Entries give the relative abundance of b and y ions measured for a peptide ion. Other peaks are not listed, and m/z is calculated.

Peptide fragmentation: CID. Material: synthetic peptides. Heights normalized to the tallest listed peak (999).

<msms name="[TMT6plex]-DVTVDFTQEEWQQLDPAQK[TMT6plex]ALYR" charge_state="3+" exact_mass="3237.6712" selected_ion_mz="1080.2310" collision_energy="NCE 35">
<peaks>
<ion mz="345.197" y="30" ion="b1"/>
<ion mz="444.266" y="10" ion="b2"/>
<ion mz="522.303" y="20" ion="y4"/>
<ion mz="545.313" y="40" ion="b3"/>
<ion mz="588.359" y="999" ion="y8 2+"/>
<ion mz="644.382" y="40" ion="b4"/>
<ion mz="645.872" y="30" ion="y9 2+"/>
<ion mz="702.414" y="10" ion="y10 2+"/>
<ion mz="759.409" y="120" ion="b5"/>
<ion mz="830.473" y="10" ion="y12 2+"/>
<ion mz="879.561" y="20" ion="y5"/>
<ion mz="906.477" y="30" ion="b6"/>
<ion mz="923.512" y="20" ion="y13 2+"/>
<ion mz="988.034" y="60" ion="y14 2+"/>
<ion mz="1007.525" y="40" ion="b7"/>
<ion mz="1052.555" y="120" ion="y15 2+"/>
<ion mz="1116.584" y="10" ion="y16 2+"/>
<ion mz="1135.583" y="30" ion="b8"/>
<ion mz="1167.108" y="20" ion="y17 2+"/>
<ion mz="1175.710" y="190" ion="y8"/>
<ion mz="1240.642" y="140" ion="y18 2+"/>
<ion mz="1264.626" y="50" ion="b9"/>
<ion mz="1290.737" y="60" ion="y9"/>
<ion mz="1298.156" y="80" ion="y19 2+"/>
<ion mz="1347.690" y="10" ion="y20 2+"/>
<ion mz="1359.195" y="20" ion="b19 2+"/>
<ion mz="1393.668" y="70" ion="b10"/>
<ion mz="1394.713" y="80" ion="b20 2+"/>
<ion mz="1398.214" y="70" ion="y21 2+"/>
<ion mz="1403.821" y="30" ion="y10"/>
<ion mz="1447.748" y="50" ion="y22 2+"/>
<ion mz="1451.255" y="30" ion="b21 2+"/>
<ion mz="1531.879" y="20" ion="y11"/>
<ion mz="1532.787" y="120" ion="b22 2+"/>
<ion mz="1579.748" y="30" ion="b11"/>
<ion mz="1659.938" y="10" ion="y12"/>
<ion mz="1707.806" y="10" ion="b12"/>
<ion mz="1835.865" y="20" ion="b13"/>
</peaks>
</msms>

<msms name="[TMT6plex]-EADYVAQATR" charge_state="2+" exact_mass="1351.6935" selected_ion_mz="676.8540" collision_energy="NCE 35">
<peaks>
<ion mz="347.204" y="20" ion="y3"/>
<ion mz="359.213" y="140" ion="b1"/>
<ion mz="404.719" y="40" ion="y7 2+"/>
<ion mz="430.250" y="70" ion="b2"/>
<ion mz="475.262" y="20" ion="y4"/>
<ion mz="545.277" y="849" ion="b3"/>
<ion mz="546.299" y="160" ion="y5"/>
<ion mz="645.368" y="120" ion="y6"/>
<ion mz="708.340" y="190" ion="b4"/>
<ion mz="807.409" y="270" ion="b5"/>
<ion mz="808.431" y="999" ion="y7"/>
<ion mz="878.446" y="180" ion="b6"/>
<ion mz="923.458" y="110" ion="y8"/>
<ion mz="994.495" y="230" ion="y9"/>
<ion mz="1006.504" y="150" ion="b7"/>
<ion mz="1077.541" y="100" ion="b8"/>
<ion mz="1178.589" y="80" ion="b9"/>
</peaks>
</msms>

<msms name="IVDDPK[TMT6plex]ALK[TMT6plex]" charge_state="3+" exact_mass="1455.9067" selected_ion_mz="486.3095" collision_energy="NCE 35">
<peaks>
<ion mz="213.160" y="80" ion="b2"/>
<ion mz="328.187" y="40" ion="b3"/>
<ion mz="376.276" y="250" ion="y1"/>
<ion mz="443.214" y="130" ion="b4"/>
<ion mz="449.266" y="80" ion="b6 2+"/>
<ion mz="459.331" y="40" ion="y4 2+"/>
<ion mz="507.857" y="460" ion="y5 2+"/>
<ion mz="540.266" y="10" ion="b5"/>
<ion mz="541.326" y="250" ion="b8 2+"/>
<ion mz="560.397" y="50" ion="y3"/>
<ion mz="565.371" y="150" ion="y6 2+"/>
<ion mz="622.884" y="999" ion="y7 2+"/>
<ion mz="672.419" y="60" ion="y8 2+"/>
</peaks>
</msms>